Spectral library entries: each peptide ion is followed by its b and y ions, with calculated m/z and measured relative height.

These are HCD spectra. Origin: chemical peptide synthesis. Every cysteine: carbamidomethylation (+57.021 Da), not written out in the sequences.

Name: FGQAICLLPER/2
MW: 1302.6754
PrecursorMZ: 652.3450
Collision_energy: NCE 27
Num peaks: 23
175.119 6 y1
205.097 6 b2
304.162 2 y2
333.156 35 b3
394.210 2 y6²⁺
401.214 86 y3
404.193 34 b4
450.752 2 y7²⁺
486.271 1 y8²⁺
514.298 29 y4
517.277 12 b5
550.300 5 y9²⁺
578.811 2 y10²⁺
627.382 21 y5
677.308 5 b6
787.413 100 y6
790.392 8 b7
900.497 50 y7
903.476 7 b8
971.534 44 y8
1099.593 3 y9
1129.571 1 b10
1156.614 5 y10

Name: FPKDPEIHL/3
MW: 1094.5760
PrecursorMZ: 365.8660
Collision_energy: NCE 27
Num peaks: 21
132.102 7 y1
244.629 8 b4²⁺
245.128 4 b2
269.161 52 y2
293.155 1 b5²⁺
304.674 14 y5²⁺
357.676 1 b6²⁺
362.187 3 y6²⁺
373.223 1 b3
382.245 21 y3
426.235 22 y7²⁺
474.761 100 y8²⁺
482.748 1 b8²⁺
488.250 10 b4
511.287 6 y4
585.303 1 b5
608.340 59 y5
714.346 2 b6
723.367 33 y6
827.430 3 b7
851.462 14 y7

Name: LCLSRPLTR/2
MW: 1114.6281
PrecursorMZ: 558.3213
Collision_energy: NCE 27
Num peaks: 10
175.119 100 y1
274.122 87 b2
276.167 9 y2
387.206 6 b3
421.764 16 y7²⁺
486.303 64 y4
501.779 16 y8²⁺
630.339 43 b5
840.476 8 b7
941.524 52 b8

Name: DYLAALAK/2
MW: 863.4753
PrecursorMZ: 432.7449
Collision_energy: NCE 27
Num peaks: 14
147.113 6 y1
218.150 17 y2
279.098 46 b2
293.700 2 y6²⁺
331.234 10 y3
375.231 2 y7²⁺
392.182 6 b3
402.271 19 y4
463.219 1 b4
473.308 71 y5
534.256 1 b5
586.392 100 y6
647.340 1 b6
749.456 1 y7

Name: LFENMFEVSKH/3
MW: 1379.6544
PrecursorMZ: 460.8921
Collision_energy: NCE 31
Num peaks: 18
156.077 100 y1
235.640 2 y4²⁺
261.160 15 b2
284.172 8 y2
371.204 24 y3
373.695 5 y6²⁺
390.202 3 b3
439.215 5 y7²⁺
470.272 23 y4
496.237 10 y8²⁺
560.758 15 y9²⁺
599.315 26 y5
634.292 18 y10²⁺
635.286 10 b5
746.383 27 y6
877.424 9 y7
991.467 9 y8
1120.509 2 y9

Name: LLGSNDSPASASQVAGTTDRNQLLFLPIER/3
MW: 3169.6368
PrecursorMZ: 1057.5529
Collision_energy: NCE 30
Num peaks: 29
175.119 5 y1
227.175 11 b2
284.197 7 b3
371.229 2 b4
485.272 2 b5
514.298 7 y4
600.299 5 b6
627.382 2 y5
687.331 6 b7
699.914 5 y11²⁺
774.451 4 y6
807.952 3 y13²⁺
855.421 2 b9
858.476 4 y14²⁺
886.986 12 y15²⁺
922.505 21 y16²⁺
942.453 2 b10
972.039 12 y17²⁺
1036.068 5 y18²⁺
1079.584 24 y19²⁺
1115.103 16 y20²⁺
1158.619 26 y21²⁺
1194.138 8 y22²⁺
1242.664 100 y23²⁺
1286.180 32 y24²⁺
1343.693 14 y25²⁺
1400.715 13 y26²⁺
1444.231 3 y27²⁺
1472.742 20 y28²⁺

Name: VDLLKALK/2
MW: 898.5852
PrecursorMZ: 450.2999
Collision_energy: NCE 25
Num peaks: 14
147.113 31 y1
215.103 60 b2
260.197 7 y2
328.187 31 b3
331.234 17 y3
343.252 71 y6²⁺
400.766 71 y7²⁺
459.329 40 y4
569.366 2 b5
572.413 61 y5
640.403 14 b6
685.497 100 y6
753.487 24 b7
800.524 83 y7

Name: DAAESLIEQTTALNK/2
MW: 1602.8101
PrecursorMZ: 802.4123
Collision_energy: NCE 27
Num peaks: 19
147.113 17 y1
187.071 37 b2
258.108 47 b3
261.156 32 y2
374.240 22 y3
387.151 24 b4
445.277 19 y4
474.183 19 b5
546.325 21 y5
587.267 34 b6
647.372 19 y6
673.862 9 y12²⁺
700.351 17 b7
775.431 35 y7
904.473 100 y8
1017.557 81 y9
1130.642 23 y10
1217.674 44 y11
1346.716 8 y12

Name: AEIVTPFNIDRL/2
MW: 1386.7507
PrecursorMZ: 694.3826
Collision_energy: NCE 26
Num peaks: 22
201.087 25 b2
288.203 3 y2
314.171 40 b3
389.216 1 y6²⁺
403.230 3 y3
413.239 15 b4
437.743 11 y7²⁺
488.267 12 y8²⁺
514.287 13 b5
516.314 2 y4
537.801 1 y9²⁺
594.343 4 y10²⁺
611.340 1 b6
628.835 1 b11²⁺
630.357 3 y5
777.425 3 y6
872.451 1 b8
874.478 100 y7
975.526 63 y8
985.535 1 b9
1074.594 32 y9
1187.678 7 y10